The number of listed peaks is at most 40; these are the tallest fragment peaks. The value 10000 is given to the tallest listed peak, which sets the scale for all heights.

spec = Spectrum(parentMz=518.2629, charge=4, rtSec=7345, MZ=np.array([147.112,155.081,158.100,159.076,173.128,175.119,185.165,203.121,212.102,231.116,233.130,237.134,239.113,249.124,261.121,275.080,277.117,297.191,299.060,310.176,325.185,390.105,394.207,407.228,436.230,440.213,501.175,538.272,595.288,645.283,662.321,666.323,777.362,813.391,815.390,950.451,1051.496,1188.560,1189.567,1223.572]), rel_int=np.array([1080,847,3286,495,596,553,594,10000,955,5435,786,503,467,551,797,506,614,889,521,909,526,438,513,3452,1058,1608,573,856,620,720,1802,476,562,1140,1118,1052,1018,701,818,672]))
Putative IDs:
- MVIPGGIDVHTHFQMPYK - 99%
Mods: none
Precursor mass error: -0.1 ppm
Bond coverage: 11 of 17
Protein match: Dihydropyrimidinase-related protein 3 (Dpysl3, Q62188)
Position in protein: 64-81
Organism: Mus musculus
Neutral mass: 2069.022 Da
Order not fixed by the main ion series: M1-V2, I3-P4, G5-V9
Fragment annotation: y1+ 147.112 | PG internal 155.081 | a2+ 203.121 | PGG internal 212.102 | b2+ 231.116 | VH internal 237.134 | HT internal 239.113 | y4-NH3++ 261.121 | y2+ 310.176 | IPGG internal 325.185 | y3+ 407.228 | PGGID internal 440.213 | y4+ 538.272 | y5+ 666.323 | y6+ 813.391 | y14++ 815.390 | y7+ 950.451 | y8+ 1051.496 | y9+ 1188.560 | y9+ iso1 1189.567

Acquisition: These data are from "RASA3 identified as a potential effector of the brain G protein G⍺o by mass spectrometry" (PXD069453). Source organism: Mus musculus. Conditions of this sample: material: whole brain lysate immunoprecipitate; treatment: anti-Gαo IP, GDP; dose: 100 µM nucleotide; extract: gel plug in-gel tryptic digest. Protein cleavage by trypsin. Acquisition was done on Q Exactive Plus.